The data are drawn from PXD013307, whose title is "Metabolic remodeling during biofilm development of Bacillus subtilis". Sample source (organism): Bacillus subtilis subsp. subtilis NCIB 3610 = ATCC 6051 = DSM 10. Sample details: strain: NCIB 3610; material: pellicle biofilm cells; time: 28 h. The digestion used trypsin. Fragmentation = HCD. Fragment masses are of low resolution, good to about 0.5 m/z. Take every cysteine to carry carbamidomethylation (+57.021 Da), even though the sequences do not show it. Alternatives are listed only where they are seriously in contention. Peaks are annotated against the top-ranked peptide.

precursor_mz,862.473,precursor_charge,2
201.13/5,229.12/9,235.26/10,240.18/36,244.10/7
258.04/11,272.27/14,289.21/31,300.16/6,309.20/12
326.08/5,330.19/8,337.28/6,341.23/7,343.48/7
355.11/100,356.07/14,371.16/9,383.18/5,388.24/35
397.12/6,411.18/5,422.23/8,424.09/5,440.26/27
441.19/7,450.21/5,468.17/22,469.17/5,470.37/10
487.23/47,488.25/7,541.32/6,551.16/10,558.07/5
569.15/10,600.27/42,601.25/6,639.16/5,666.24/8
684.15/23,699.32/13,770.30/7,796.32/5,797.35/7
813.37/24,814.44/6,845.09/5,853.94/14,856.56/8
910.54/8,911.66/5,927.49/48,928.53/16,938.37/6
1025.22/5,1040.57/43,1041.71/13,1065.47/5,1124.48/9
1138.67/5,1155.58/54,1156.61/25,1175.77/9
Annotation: 289.21 is y2+ +NR | 388.24 is y3+ +V | 487.23 is y4+ +V | 600.27 is y5+ +I | 699.32 is y6+ +V | 813.37 is y7+ +N | 927.49 is y8+ +N | 1040.57 is y9+ +L | 1155.58 is y10+ +D | 240.18 is b3+ +PAA | 355.11 is b4+ +D | 468.17 is b5+ +L | 569.15 is b6+ +T | 684.15 is b7+ +D | 797.35 is b8+ +L | 1124.48 is b11+ +NNV | 371.16 is y3-NH3+ | 796.32 is y7-NH3+ | 910.54 is y8-NH3+ | 1138.67 is y10-NH3+ | 337.28 is b4-H2O+ | 450.21 is b5-H2O+ | 551.16 is b6-H2O+ | 666.24 is b7-H2O+ | 440.26 is a5+ | 541.32 is a6+ | 356.07 is b4+ isotope | 488.25 is y4+ isotope | 601.25 is y5+ isotope | 814.44 is y7+ isotope | 911.66 is y8-NH3+ isotope | 928.53 is y8+ isotope | 1041.71 is y9+ isotope | 1156.61 is y10+ isotope
Assignment: PAADLTDLNNVIVVNR (confidence 99%)
Modified residues: none
Explained intensity: 76%
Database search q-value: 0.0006
Protein match: Cell shape-determining protein MreC (mreC, Q01466)
Precursor neutral mass: 1722.931 Da